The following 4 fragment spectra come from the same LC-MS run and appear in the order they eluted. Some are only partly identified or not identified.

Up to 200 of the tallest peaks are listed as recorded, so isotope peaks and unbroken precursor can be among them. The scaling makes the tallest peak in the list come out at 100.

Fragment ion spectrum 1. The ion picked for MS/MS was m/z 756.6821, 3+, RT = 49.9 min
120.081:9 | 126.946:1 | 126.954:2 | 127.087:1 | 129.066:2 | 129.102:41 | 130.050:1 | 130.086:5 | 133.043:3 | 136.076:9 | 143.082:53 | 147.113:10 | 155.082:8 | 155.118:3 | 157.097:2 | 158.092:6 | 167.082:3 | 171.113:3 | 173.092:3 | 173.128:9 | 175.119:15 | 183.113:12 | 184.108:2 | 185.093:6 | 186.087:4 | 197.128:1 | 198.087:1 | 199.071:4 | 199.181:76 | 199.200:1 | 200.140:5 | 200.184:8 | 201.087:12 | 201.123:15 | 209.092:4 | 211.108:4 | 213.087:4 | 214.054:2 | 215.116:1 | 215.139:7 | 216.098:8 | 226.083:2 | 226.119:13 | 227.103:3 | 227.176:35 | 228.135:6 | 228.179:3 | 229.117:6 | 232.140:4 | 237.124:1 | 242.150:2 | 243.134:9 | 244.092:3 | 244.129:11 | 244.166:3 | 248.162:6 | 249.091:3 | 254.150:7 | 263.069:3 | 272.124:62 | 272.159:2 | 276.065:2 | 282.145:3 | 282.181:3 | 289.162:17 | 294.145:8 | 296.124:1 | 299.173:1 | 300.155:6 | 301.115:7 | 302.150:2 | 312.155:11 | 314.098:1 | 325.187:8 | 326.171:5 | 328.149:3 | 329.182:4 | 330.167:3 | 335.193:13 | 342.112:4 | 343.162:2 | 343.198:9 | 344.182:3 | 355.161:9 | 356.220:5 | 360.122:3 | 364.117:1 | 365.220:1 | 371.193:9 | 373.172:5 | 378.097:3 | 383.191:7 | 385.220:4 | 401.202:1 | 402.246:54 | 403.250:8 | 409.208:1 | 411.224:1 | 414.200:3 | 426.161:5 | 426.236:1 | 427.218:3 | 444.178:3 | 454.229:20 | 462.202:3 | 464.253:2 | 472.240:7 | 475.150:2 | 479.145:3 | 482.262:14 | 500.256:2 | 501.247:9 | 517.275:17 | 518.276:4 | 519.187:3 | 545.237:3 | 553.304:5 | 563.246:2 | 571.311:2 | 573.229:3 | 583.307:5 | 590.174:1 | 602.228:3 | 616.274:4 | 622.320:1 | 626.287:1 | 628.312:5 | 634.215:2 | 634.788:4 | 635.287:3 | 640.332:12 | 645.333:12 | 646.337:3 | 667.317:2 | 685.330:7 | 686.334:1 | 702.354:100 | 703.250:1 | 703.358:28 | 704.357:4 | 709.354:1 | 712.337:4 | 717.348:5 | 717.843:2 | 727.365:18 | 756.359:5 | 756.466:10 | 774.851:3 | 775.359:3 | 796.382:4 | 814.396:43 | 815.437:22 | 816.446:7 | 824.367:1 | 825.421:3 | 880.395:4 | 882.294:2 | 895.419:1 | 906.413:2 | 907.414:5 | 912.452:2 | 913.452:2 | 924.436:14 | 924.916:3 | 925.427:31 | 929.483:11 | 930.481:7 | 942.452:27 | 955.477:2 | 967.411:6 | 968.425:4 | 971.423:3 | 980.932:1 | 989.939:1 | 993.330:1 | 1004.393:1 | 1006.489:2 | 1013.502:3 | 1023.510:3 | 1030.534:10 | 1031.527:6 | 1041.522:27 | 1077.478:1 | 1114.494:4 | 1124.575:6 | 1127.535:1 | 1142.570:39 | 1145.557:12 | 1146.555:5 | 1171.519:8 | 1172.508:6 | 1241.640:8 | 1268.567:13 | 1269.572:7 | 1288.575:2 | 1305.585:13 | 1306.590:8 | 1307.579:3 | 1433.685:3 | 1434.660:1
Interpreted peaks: 175.119 is y1 +R | 232.140 is y2 +G | 289.162 is y3 +G | 402.246 is y4 +L | 517.275 is y5 +D | 645.333 is y6 +Q | 702.354 is y7 +G | 815.437 is y8 +I | 929.483 is y9 +N | 1030.534 is y10 +T | 1145.557 is y11 +D | 1305.585 is y12 +C[Carbamidomethyl] | 1433.685 is y13 +K | 717.348 is y13(2+) | 774.851 is y14(2+) +D | 1077.478 is y19(2+) | 227.176 is b2 +IL | 356.220 is b3 +E | 989.939 is b17(2+) | 158.092 is y1-17 | 215.116 is y2-17 | 385.220 is y4-17 | 628.312 is y6-17 | 685.330 is y7-17 | 912.452 is y9-17 | 1013.502 is y10-17 | 1127.535 is y11-18 | 1288.575 is y12-17 | 980.932 is b17-18(2+) | 199.181 is a2 | 228.135 is internal LGG | 299.173 is internal IGQ | 301.115 is internal GQD | 326.171 is internal LET-18 | 329.182 is internal TNI | 343.162 is internal DLGG | 344.182 is internal LET | 364.117 is internal TM[Oxidation]D | 378.097 is internal M[Oxidation]DD | 414.200 is internal IGQD | 479.145 is internal TM[Oxidation]DD | 519.187 is internal DDKC[Carbamidomethyl] | 133.043 is Imm-C(cam) | 200.184 is a2 isotope | 228.179 is b2 isotope | 403.250 is y4 isotope | 518.276 is y5 isotope | 646.337 is y6 isotope | 686.334 is y7-17 isotope | 703.358 is y7 isotope | 704.357 is y7 2nd isotope | 717.843 is y13(2+) isotope | 775.359 is y14(2+) isotope | 816.446 is y8 isotope | 913.452 is y9-17 isotope | 930.481 is y9 isotope | 1146.555 is y11 isotope | 1306.590 is y12 isotope
Best hit: ILETM[Oxidation]DDKC[Carbamidomethyl]DTNIGQDLGGR via the M+1 peak - near certain, 99%
Modifications: oxidation on M5 and carbamidomethylation on C9; Matched intensity: 38%; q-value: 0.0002; Protein: ABC transporter, ATP-binding protein, HlyB family (TDE_0185, Q73RA6)

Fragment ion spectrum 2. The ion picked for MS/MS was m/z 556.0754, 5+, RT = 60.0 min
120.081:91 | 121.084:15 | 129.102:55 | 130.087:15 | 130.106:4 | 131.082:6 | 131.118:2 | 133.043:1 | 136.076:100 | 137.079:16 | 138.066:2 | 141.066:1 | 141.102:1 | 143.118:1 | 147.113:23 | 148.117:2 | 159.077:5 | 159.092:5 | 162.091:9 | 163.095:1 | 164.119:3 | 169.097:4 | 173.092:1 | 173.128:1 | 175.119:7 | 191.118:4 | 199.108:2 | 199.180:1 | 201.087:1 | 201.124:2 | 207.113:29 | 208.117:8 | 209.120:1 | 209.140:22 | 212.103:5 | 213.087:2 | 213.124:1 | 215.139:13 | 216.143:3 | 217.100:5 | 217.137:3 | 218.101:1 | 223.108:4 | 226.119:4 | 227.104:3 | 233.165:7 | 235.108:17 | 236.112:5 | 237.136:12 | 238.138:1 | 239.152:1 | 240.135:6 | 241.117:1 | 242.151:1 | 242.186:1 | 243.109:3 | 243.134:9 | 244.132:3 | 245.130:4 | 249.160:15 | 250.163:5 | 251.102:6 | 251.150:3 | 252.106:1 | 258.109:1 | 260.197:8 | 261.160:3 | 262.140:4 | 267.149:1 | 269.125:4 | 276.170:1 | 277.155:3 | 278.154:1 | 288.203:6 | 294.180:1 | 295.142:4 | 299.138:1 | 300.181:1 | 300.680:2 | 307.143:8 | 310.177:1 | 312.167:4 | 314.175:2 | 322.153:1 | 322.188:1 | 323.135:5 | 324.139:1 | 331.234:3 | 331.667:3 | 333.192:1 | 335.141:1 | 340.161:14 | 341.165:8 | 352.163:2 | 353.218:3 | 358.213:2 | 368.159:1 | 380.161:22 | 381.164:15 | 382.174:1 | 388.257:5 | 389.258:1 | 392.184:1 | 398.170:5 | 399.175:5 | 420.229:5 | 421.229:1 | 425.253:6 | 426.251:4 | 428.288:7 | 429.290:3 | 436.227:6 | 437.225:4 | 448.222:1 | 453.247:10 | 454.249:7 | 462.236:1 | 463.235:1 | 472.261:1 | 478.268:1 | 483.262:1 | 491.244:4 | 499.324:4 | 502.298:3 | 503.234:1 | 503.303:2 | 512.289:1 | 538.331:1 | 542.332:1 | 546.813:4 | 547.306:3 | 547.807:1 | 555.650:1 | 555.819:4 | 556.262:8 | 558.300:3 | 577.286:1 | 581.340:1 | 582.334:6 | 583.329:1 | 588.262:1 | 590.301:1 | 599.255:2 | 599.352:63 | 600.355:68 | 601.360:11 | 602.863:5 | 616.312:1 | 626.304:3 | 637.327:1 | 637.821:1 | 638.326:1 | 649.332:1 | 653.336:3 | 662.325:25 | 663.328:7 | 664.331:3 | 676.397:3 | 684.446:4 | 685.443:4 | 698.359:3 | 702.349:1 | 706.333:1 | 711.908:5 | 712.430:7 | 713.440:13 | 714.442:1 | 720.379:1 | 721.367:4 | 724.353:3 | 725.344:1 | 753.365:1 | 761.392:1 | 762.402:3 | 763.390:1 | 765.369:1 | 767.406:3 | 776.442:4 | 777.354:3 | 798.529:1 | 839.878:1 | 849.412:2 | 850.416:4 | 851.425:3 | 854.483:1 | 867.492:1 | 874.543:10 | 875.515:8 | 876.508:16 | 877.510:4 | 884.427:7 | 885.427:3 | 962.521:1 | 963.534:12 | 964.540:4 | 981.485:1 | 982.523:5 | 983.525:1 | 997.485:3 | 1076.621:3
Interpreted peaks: 147.113 is y1 +K | 260.197 is y2 +I | 478.268 is y4 +AM[Oxidation] | 721.367 is y6 +EN | 884.427 is y7 +Y | 997.485 is y8 +I | 277.155 is b2 +IY | 577.286 is b4 +YH | 706.333 is b5 +E | 129.102 is y1-18 | 130.087 is y1-17 | 242.186 is y2-18 | 249.160 is a2 | 120.081 is Imm-F | 136.076 is Imm-Y | 121.084 is Imm-F isotope | 130.106 is y1-18 isotope | 137.079 is Imm-Y isotope | 148.117 is y1 isotope | 250.163 is a2 isotope | 885.427 is y7 isotope
Best hit: IYYHERSFDKYEFIYENAM[Oxidation]IK via the M+1 peak - toss-up, 40%; alternatively anything else - toss-up, 60%

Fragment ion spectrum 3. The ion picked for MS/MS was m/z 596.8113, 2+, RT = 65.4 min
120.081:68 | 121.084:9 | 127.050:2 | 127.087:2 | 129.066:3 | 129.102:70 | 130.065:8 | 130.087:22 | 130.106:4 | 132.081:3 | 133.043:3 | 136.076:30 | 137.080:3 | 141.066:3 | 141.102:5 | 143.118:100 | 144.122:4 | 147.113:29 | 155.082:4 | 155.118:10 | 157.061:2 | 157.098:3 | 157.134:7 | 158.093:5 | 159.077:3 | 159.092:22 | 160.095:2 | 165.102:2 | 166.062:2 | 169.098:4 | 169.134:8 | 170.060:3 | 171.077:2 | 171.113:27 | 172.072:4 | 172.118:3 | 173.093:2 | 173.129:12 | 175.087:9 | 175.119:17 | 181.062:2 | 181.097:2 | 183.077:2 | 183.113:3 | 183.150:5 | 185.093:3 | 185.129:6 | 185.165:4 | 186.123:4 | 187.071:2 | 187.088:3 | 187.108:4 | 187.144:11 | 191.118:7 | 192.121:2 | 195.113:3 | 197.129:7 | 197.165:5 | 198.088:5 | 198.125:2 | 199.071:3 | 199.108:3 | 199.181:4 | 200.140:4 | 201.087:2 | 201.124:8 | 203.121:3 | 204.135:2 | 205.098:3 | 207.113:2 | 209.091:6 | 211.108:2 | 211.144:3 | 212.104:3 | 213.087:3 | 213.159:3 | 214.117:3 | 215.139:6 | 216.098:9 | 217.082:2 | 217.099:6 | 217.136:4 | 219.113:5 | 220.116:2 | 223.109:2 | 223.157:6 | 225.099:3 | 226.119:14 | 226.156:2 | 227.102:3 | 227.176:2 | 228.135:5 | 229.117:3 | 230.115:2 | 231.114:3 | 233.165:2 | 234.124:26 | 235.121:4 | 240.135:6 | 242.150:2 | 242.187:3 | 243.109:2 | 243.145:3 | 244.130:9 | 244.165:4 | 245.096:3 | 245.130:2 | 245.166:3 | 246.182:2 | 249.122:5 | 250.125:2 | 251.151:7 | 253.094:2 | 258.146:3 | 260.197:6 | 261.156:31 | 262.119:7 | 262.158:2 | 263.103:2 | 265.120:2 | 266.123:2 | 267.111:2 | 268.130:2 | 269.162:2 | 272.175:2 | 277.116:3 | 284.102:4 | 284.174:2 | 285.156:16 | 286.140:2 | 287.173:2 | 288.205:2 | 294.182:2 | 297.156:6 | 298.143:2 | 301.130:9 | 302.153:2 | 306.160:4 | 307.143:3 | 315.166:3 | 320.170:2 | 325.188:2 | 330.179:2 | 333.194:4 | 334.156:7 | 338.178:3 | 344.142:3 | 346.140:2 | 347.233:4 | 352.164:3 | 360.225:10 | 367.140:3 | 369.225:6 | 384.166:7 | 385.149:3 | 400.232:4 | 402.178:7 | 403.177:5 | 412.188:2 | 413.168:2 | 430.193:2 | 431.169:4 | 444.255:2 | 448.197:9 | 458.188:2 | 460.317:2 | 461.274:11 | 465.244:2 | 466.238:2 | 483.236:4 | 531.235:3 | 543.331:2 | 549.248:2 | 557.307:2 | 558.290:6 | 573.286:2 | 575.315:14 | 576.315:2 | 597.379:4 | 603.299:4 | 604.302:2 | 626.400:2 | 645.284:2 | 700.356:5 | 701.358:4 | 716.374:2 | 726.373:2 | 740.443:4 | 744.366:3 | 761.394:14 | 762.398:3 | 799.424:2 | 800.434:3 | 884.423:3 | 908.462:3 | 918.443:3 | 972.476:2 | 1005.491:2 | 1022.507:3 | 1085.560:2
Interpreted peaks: 147.113 is y1 +K | 261.156 is y2 +N | 360.225 is y3 +V | 461.274 is y4 +T | 575.315 is y5 +N | 761.394 is y6 +W | 908.462 is y7 +F | 1022.507 is y8 +N | 171.113 is b2 +GI | 285.156 is b3 +N | 129.102 is y1-18 | 130.087 is y1-17 | 243.145 is y2-18 | 244.130 is y2-17 | 557.307 is y5-18 | 558.290 is y5-17 | 744.366 is y6-17 | 268.130 is b3-17 | 143.118 is a2 | 173.129 is internal TV-28 | 183.113 is internal TV-18 | 186.123 is internal VN-28 | 198.088 is internal NT-18 | 200.140 is internal IN-28 | 201.124 is internal TV | 214.117 is internal VN | 216.098 is internal NT | 228.135 is internal IN | 234.124 is internal NF-28 | 262.119 is internal NF | 297.156 is internal NTV-18 | 301.130 is internal WN | 306.160 is internal FW-28 | 315.166 is internal NTV | 334.156 is internal FW | 384.166 is internal WNT-18 | 402.178 is internal WNT | 448.197 is internal NFW | 549.248 is internal FWNT | 120.081 is Imm-F | 159.092 is Imm-W | 121.084 is Imm-F isotope | 130.106 is y1-18 isotope | 144.122 is a2 isotope | 160.095 is Imm-W isotope | 172.118 is b2 isotope | 262.158 is y2 isotope | 576.315 is y5 isotope | 762.398 is y6 isotope
Best hit: GINFWNTVNK - near certain, 99%
Modifications: none; Precursor mass error: +3.7 ppm; Matched intensity: 54%; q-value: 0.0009; Protein: Outer membrane protein beta-barrel domain-containing protein (TDE_2508, Q73JV3); Peptide ends: one end was not made by the enzyme

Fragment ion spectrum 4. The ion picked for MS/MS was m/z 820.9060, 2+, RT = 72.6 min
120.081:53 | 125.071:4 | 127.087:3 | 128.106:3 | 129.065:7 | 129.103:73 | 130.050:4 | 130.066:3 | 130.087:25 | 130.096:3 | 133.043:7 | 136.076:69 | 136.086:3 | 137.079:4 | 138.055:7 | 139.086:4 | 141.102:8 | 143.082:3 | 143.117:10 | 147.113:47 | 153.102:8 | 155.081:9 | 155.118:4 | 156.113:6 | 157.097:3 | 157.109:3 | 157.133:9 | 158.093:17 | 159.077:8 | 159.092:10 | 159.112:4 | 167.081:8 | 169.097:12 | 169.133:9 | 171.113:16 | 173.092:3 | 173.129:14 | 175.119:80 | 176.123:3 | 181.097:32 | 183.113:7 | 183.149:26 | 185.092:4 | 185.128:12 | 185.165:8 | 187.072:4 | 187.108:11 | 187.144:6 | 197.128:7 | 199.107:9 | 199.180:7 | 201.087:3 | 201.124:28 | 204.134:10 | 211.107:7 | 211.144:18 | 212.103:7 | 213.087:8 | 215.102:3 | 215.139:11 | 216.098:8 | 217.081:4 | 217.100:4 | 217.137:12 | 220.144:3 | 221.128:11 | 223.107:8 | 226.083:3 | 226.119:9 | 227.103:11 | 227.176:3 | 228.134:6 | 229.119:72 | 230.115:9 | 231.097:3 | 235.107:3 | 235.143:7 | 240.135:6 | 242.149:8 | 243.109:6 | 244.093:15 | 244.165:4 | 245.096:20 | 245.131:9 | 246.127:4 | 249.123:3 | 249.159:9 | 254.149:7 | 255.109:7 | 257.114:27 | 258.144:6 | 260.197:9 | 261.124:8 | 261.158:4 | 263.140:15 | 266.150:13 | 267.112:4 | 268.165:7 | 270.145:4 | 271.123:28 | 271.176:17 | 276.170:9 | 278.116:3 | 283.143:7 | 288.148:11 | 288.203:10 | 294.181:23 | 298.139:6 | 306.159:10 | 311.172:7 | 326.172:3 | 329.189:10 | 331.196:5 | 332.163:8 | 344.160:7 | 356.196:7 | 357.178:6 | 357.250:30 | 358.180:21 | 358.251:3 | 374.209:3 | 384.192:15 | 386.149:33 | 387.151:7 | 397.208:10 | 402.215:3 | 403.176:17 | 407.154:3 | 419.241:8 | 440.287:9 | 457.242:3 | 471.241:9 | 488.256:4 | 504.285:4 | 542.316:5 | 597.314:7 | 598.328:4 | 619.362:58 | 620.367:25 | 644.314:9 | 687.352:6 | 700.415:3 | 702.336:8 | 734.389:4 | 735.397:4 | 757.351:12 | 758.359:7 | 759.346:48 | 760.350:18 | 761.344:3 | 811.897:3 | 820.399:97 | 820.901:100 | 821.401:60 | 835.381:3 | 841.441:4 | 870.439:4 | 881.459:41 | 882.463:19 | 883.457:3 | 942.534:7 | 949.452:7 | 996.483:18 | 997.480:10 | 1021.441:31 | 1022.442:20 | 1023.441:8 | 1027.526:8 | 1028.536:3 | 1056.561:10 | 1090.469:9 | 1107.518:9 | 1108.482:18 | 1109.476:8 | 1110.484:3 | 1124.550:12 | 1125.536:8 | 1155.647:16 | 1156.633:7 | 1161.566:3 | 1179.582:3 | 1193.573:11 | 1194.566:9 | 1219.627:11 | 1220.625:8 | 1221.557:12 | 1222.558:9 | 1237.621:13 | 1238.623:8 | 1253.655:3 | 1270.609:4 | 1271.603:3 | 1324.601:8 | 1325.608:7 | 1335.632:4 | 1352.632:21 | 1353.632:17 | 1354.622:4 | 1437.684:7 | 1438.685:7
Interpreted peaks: 175.119 is y1 +R | 288.203 is y2 +I | 419.241 is y3 +M | 619.362 is y5 +SL | 734.389 is y6 +D | 881.459 is y7 +F | 996.483 is y8 +D | 1124.550 is y9 +Q | 1237.621 is y10 +I | 1352.632 is y11 +D | 288.148 is b2 +MR | 403.176 is b3 +D | 644.314 is b5 +IQ | 759.346 is b6 +D | 1021.441 is b8 +FD | 1108.482 is b9 +S | 1221.557 is b10 +L | 157.109 is y1-18 | 158.093 is y1-17 | 271.176 is y2-17 | 402.215 is y3-17 | 1107.518 is y9-17 | 1219.627 is y10-18 | 1335.632 is y11-17 | 271.123 is b2-17 | 386.149 is b3-17 | 1090.469 is b9-18 | 811.897 is prec-17(2+) | 820.399 is prec(2+) | 332.163 is internal SLM | 357.178 is internal DIQ | 120.081 is Imm-F | 176.123 is y1 isotope | 387.151 is b3-17 isotope | 620.367 is y5 isotope | 735.397 is y6 isotope | 760.350 is b6 isotope | 820.901 is prec(2+) isotope | 821.401 is prec(2+) 2nd isotope | 882.463 is y7 isotope | 997.480 is y8 isotope | 1022.442 is b8 isotope | 1023.441 is b8 2nd isotope | 1109.476 is b9 isotope | 1110.484 is b9 2nd isotope | 1220.625 is y10-18 isotope | 1222.558 is b10 isotope | 1238.623 is y10 isotope | 1353.632 is y11 isotope
Best hit: MRDIQDFDSLMIR via the M+1 peak - near certain, 99%
Modifications: none; Matched intensity: 42%; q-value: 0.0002; Protein: DNA-directed RNA polymerase subunit beta' (rpoC, Q73JJ8)

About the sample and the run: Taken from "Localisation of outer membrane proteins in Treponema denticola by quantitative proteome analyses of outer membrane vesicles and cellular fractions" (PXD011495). The sample under study is from Treponema denticola ATCC 35405. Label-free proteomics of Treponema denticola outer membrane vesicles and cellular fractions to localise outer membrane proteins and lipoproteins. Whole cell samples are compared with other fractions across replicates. Sample details: strain: ATCC 35405. Digested with trypsin. The measurements used Q Exactive as the mass spectrometer and HCD for fragmentation.